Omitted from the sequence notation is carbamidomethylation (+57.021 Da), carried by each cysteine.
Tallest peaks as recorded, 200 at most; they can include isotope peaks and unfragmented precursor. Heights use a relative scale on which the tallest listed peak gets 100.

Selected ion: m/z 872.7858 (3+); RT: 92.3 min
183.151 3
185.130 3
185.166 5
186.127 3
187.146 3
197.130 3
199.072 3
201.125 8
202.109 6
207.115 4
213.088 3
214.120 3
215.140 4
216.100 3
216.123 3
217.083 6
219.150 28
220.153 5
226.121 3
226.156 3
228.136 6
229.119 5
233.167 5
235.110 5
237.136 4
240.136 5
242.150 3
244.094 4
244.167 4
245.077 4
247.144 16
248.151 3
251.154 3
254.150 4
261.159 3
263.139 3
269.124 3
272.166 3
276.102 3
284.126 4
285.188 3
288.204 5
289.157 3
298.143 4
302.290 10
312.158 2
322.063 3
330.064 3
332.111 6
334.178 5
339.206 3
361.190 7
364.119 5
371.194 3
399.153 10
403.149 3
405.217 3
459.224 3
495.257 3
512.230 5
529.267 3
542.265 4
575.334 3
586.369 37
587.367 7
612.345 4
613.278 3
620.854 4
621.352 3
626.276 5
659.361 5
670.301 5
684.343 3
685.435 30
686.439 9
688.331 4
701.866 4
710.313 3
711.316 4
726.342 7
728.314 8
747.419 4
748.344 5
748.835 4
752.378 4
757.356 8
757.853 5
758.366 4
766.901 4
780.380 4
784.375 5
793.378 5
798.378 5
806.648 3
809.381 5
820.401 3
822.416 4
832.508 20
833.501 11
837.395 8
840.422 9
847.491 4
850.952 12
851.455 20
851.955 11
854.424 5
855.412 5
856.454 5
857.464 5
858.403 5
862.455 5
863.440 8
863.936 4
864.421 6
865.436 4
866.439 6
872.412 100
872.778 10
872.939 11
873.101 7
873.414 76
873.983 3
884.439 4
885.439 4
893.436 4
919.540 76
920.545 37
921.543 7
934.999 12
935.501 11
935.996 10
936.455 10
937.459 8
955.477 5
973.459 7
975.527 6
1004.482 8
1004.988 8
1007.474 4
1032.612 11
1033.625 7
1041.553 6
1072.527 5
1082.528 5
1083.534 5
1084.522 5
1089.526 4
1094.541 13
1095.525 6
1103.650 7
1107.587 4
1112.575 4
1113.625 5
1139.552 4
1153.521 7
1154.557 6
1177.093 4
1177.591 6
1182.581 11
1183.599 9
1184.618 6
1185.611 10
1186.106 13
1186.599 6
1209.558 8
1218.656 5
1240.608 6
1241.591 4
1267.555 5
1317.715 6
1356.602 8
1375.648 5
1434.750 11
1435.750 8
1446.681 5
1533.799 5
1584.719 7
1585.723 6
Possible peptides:
- FVNTENQHLVSEDAISFVGQLLR [high]
PTMs: none
Molecular formula: C116H182N32O37
Precursor error: +0.5 ppm
Explained intensity: 33%
Backbone bonds with an ion: 11 of 22
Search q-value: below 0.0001
Organism: Ectocarpus siliculosus
Measured neutral mass: 2615.336 Da
Order taken from the database: F1-V2, T4-L9, S11-D13, G19-L21, L22-R23
Interpreted peaks:
219.150: a2
220.153: a2 isotope
247.144: b2
248.151: b2 isotope
288.204: y2
332.111: internal-SED
334.178: internal-SFV
361.190: b3
403.149: internal-SEDA
542.265: b9++
586.369: y5
587.367: y5 isotope
685.435: y6
686.439: y6 isotope
748.344: b13-H2O++
748.835: b13-NH3++
757.356: b13++
757.853: b13++ isotope
832.508: y7
840.422: b15-H2O++
919.540: y8
920.545: y8 isotope
921.543: y8 2nd isotope
1007.474: b18-NH3++
1032.612: y9
1103.650: y10
1177.093: y21-NH3++
1177.591: y21-NH3++ isotope
1182.581: b10
1185.611: y21++
1186.106: y21++ isotope
1186.599: y21++ 2nd isotope
1434.750: y13
1435.750: y13 isotope
1533.799: y14
1584.719: b14
1585.723: b14 isotope

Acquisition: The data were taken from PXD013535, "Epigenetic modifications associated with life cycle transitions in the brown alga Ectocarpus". Sample from Ectocarpus siliculosus. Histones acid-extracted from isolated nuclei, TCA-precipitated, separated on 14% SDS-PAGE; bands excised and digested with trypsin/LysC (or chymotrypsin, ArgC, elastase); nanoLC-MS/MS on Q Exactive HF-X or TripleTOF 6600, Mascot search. Proteolysis: trypsin. Precursors were fragmented using HCD; instrument: Q Exactive HF-X.